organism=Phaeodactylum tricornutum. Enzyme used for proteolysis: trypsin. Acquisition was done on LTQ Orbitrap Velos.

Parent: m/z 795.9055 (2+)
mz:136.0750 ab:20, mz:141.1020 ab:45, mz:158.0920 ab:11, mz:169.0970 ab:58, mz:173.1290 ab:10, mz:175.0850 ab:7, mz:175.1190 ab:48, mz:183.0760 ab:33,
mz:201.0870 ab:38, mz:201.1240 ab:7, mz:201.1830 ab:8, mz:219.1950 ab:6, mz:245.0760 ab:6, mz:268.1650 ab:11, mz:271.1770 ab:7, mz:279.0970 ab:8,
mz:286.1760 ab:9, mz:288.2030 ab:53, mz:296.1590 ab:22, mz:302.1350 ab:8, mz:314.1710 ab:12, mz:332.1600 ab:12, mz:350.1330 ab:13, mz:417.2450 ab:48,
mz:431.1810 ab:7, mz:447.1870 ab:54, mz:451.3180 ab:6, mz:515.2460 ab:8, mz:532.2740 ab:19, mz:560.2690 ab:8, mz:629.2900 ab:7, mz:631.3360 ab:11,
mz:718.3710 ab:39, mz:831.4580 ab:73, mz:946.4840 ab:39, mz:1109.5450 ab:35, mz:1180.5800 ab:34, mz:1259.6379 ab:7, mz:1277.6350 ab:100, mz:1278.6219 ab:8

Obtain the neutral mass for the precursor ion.
Result 1589.796 Da; calc: (m/z − 1.00728) × 2.

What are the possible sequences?
(ac)-ASLPAYDLSVDEIR
Confidence: 99%
Other possibilities: nothing close

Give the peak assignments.
175.1190 y1; 288.2030 y2; 417.2450 y3; 532.2740 y4; 631.3360 y5; 718.3710 y6; 831.4580 y7; 946.4840 y8; 1109.5450 y9; 1180.5800 y10; 1277.6350 y11; 201.0870 b2; 314.1710 b3; 158.0920 y1-NH3; 271.1770 y2-NH3; 515.2460 y4-NH3; 1259.6379 y11-H2O; 183.0760 b2-H2O; 296.1590 b3-H2O; 286.1760 a3; 141.1020 internal PA-CO; 169.0970 internal PA; 173.1290 internal SL-CO; 201.1240 internal SL; 245.0760 internal DE; 279.0970 internal YD; 302.1350 internal SVD; 332.1600 internal PAY; 350.1330 internal AYD; 447.1870 internal PAYD; 560.2690 internal PAYDL; 136.0750 immonium Y